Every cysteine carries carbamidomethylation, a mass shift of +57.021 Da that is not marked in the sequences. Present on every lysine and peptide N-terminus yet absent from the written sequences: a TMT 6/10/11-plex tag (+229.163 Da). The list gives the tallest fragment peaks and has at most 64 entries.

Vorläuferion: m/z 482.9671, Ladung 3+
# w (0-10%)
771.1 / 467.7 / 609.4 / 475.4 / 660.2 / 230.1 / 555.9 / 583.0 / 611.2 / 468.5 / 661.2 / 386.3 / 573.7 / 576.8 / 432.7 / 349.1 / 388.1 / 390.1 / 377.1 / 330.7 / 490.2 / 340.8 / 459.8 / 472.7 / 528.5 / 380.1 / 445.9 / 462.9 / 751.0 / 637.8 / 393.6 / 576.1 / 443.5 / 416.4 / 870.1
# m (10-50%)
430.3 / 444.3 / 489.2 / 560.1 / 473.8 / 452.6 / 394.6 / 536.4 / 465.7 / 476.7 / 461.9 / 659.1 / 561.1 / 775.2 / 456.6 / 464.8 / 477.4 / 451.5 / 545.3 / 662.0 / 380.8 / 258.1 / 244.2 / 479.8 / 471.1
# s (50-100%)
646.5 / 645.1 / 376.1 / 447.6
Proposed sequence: REICVAIK (confident)
Modifications: only the fixed ones | Error: +0.0 ppm | Explained intensity: 31% | Bond coverage: 5 of 7 | Source protein: Ephrin type-A receptor 4 (Epha4, Q03137) | Taxon: Mus musculus | Precursor neutral mass: 1445.879 Da | Residues the ladder does not order: R1-E2, I3-C4
Identified fragments: b2²⁺ 258.1; y1 376.1; y1 13C 377.1; b4²⁺ 394.6; b5²⁺ 444.3; b6²⁺ 479.8; y2 489.2; y2 13C 490.2; b7²⁺ 536.4; y3 560.1; y3 13C 561.1; b3-NH3 611.2; y4 659.1; y4 13C 660.2

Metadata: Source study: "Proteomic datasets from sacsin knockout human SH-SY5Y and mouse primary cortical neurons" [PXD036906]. Biological source: Mus musculus. Proteins were proteolysed with trypsin. Fragmentation was done with CID. Fragments were measured at unit resolution, so match them within 0.5 m/z.